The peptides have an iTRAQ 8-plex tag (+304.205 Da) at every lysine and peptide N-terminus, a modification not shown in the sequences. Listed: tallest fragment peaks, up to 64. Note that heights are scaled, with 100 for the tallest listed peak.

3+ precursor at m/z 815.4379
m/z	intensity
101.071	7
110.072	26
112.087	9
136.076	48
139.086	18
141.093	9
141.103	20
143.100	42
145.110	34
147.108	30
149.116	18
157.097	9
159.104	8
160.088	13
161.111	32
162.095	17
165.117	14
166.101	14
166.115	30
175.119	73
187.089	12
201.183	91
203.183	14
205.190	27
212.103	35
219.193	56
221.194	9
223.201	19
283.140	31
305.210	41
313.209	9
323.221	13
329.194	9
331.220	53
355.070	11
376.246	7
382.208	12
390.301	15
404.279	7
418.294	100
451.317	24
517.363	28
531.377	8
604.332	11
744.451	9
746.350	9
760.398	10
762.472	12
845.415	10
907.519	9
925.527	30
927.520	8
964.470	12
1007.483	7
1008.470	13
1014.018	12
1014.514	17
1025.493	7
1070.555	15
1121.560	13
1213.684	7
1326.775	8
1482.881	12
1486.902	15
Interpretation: LVGSTYPNAVIYVSTEDRR
Chance of being right: 0.90
Mods: only the fixed ones
Formula: C101[13C]7H174N29[15N]O34
Explained intensity: 46%
Bonds covered: 7 of 18
Taxon: Acanthochromis polyacanthus
Precursor neutral mass: 2443.292 Da
Ions assigned:
| m/z | ion |
|---|---|
| 418.294 | b1 |
| 175.119 | y1 |
| 331.220 | y2 |
| 136.076 | immonium Y |
| 305.210 | intact tag |
| 283.140 | internal PNA |
| 925.527 | b6 |
| 166.115 | y2(2+) |
| 517.363 | b2 |
| 1014.514 | y18(2+) iso1 |
| 390.301 | a1 |
| 1008.470 | y8-17 |
| 1121.560 | y9-17 |
| 964.470 | y17(2+) |
| 382.208 | internal PNAV |
| 1014.018 | y18(2+) |
| 762.472 | b5 |
| 760.398 | y13(2+) |
| 845.415 | y7-17 |
| 112.087 | immonium R-17 |
| 746.350 | y6-17 |
| 744.451 | b5-18 |
| 907.519 | b6-18 |
| 313.209 | y2-18 |
| 1007.483 | y8-18 |
| 1025.493 | y8 |

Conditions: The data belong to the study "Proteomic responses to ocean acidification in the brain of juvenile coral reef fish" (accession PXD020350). The biological material was derived from Acanthochromis polyacanthus. The study examines how elevated CO2 (short-term, long-term developmental and inter-generational exposure) affects the brain proteome of 5-week-old juvenile spiny damselfish whose parents were either behaviourally sensitive or tolerant to elevated CO2. Pools of three brains per treatment and parental phenotype were labelled with iTRAQ 8-plex, giving two experiments (two family lines) each mixing four CO2 treatments for two parental phenotypes. Recorded for this sample: material: whole brain; time: juvenile, 5 weeks old; extract: protein, tryptic peptides, SCX fractionated; mixed channels: control and elevated CO2 (short-term, long-term, inter-generational) for sensitive and tolerant parental phenotypes. The peptides result from digestion with trypsin. The instrument in this experiment was Q Exactive HF.